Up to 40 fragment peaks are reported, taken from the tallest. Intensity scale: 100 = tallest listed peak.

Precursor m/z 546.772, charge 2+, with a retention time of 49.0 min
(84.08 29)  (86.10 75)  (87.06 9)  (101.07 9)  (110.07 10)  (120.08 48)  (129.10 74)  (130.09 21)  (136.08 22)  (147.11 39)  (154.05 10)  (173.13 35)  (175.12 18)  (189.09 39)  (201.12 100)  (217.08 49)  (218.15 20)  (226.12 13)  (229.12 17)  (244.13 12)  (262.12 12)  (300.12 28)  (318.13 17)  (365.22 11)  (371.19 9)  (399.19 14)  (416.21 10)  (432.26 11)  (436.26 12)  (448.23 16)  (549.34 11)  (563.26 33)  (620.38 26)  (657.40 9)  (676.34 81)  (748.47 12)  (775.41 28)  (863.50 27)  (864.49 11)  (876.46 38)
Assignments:
| m/z | ion |
|---|---|
| 175.12 | y1 +R |
| 448.23 | y3 +C(+57.02)I |
| 563.26 | y4 +D |
| 676.34 | y5 +L |
| 775.41 | y6 +V |
| 876.46 | y7 +T |
| 217.08 | b2 +SE |
| 318.13 | b3 +T |
| 300.12 | b3-H2O |
| 399.19 | b4-H2O |
| 189.09 | a2 |
| 173.13 | int. TV-CO |
| 201.12 | int. TV |
| 86.10 | L/I immonium |
Top hit: SETVLDC(+57.02)IR - very strong, 99%
Elemental formula: C44H77N13O17S
Calculated mass: 1091.5281 Da
Matched intensity: 54%
Bond coverage: 6 of 8
Observed mass: 1091.529 Da
Residues the ladder does not order: S1-E2, C7-I8
Likely interfering peptide: DIDKALAFAK, 2+, precursor 546.31. Ions: y1 147.11, y2 218.15, b2 229.12, y4 436.26, y5 549.34, y6 620.38, y7 748.47, y8 863.50

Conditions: Sample from Nasonia vitripennis. Proteins were cut into peptides with trypsin. MS/MS acquired on Q Exactive HF.